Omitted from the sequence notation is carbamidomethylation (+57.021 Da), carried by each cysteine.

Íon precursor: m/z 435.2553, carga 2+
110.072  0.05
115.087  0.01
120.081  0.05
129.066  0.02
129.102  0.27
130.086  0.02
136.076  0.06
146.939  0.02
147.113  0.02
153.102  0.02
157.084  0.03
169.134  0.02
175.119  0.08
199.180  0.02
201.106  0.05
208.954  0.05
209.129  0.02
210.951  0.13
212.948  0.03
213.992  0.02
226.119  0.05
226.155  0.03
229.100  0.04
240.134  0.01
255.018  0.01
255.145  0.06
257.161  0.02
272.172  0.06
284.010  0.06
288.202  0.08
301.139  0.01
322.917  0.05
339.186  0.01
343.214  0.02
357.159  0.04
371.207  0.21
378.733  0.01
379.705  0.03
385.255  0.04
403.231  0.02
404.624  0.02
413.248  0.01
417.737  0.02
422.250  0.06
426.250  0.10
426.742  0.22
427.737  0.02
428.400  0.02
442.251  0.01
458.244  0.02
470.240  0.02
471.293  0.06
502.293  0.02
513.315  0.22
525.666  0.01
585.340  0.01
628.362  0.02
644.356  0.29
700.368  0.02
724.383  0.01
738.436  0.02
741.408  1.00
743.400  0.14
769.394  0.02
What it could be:
  KPMQLPR (near certain, 99%)
Mods: none
Precursor mass error: +0.9 ppm
Stretches of unproven order: none
Peak annotations: 741.408 y6; 644.356 y5; 513.315 y4; 426.742 precursor-17^2; 371.207 y6^2; 426.250 precursor-18^2; 175.119 y1; 255.145 y2-17; 272.172 y2; 201.106 int PM-28; 229.100 int PM; 385.255 y3; 357.159 int PMQ; 226.155 b2; 470.240 int PMQL; 257.161 y4^2; 209.129 b2-17; 724.383 y6-17; 339.186 b3-18

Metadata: The biological source of the sample is Homo sapiens. Enzyme: trypsin. Frag. method: HCD.